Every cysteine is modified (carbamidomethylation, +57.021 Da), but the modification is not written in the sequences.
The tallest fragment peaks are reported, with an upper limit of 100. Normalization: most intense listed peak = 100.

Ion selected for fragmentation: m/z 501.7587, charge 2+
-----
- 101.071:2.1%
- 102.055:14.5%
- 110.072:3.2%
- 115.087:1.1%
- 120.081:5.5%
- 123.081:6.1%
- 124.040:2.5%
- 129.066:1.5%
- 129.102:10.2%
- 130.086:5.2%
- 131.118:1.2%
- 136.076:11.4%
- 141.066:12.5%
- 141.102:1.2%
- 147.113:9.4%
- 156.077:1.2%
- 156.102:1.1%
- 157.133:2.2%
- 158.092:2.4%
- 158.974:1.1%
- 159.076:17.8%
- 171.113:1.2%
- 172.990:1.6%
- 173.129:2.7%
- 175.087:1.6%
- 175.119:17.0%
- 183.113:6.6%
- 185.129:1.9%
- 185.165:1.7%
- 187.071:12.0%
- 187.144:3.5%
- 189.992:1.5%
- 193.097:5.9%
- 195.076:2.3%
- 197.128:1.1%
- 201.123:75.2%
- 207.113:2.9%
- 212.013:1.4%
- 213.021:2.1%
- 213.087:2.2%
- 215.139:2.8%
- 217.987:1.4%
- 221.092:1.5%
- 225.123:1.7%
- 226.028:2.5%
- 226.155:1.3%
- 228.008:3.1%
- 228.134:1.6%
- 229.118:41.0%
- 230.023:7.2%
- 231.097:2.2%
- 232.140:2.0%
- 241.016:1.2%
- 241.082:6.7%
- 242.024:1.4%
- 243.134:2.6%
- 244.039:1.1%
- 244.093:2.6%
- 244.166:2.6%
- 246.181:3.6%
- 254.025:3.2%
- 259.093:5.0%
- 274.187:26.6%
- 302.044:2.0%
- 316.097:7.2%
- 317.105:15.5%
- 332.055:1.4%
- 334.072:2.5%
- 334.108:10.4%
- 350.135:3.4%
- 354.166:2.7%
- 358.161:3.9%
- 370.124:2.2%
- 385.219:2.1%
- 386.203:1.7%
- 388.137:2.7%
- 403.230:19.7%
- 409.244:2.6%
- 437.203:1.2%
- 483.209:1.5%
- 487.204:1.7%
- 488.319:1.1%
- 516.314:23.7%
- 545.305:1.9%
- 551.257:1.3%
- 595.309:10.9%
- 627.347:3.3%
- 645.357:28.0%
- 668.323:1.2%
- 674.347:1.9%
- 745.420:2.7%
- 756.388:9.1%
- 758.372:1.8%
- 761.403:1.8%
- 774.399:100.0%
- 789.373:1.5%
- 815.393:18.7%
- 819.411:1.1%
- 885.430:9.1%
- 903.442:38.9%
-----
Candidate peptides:
1) VEEEIEVR - confident
Modified residues: none; Calculated monoisotopic mass: 1001.5029 Da; Mass error: -0.1 ppm; Intensity explained: 61%; Bond coverage: 7 of 7; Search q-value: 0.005; Precursor neutral mass: 1001.503 Da; Order taken from the database: none
Assignments: imm(E) at 102.06 | y(1)-NH3 at 158.09 | y(1) at 175.12 | a(2) at 201.12 | int EI-CO at 215.14 | int EI-H2O at 225.12 | b(2) at 229.12 | int EE-CO at 231.10 | int EE-H2O at 241.08 | int EI at 243.13 | int EE at 259.09 | y(2) at 274.19 | b(3) at 358.16 | int EEE-H2O at 370.12 | y(3)-H2O at 385.22 | y(3)-NH3 at 386.20 | int EEE at 388.14 | y(3) at 403.23 | b(4) at 487.20 | y(4) at 516.31 | y(5)-H2O at 627.35 | y(5) at 645.36 | y(6)-H2O at 756.39 | y(6) at 774.40 | y(7)-H2O at 885.43 | y(7) at 903.44

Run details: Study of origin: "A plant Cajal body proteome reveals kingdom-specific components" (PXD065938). Sampled organism(s): Nicotiana benthamiana. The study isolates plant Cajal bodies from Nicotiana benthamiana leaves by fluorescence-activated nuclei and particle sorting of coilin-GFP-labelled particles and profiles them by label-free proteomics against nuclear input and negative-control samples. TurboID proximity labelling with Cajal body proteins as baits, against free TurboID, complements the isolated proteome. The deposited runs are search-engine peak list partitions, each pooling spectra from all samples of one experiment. Sample conditions: material: leaf; extract: streptavidin-enriched biotinylated proteins; treatment: biotin labelling; method: Q Exactive HF, top7; pooled peak list. Proteolysis: trypsin. Peaks come from MaxQuant's processed lists, in which most multiply charged fragments are given as 1+.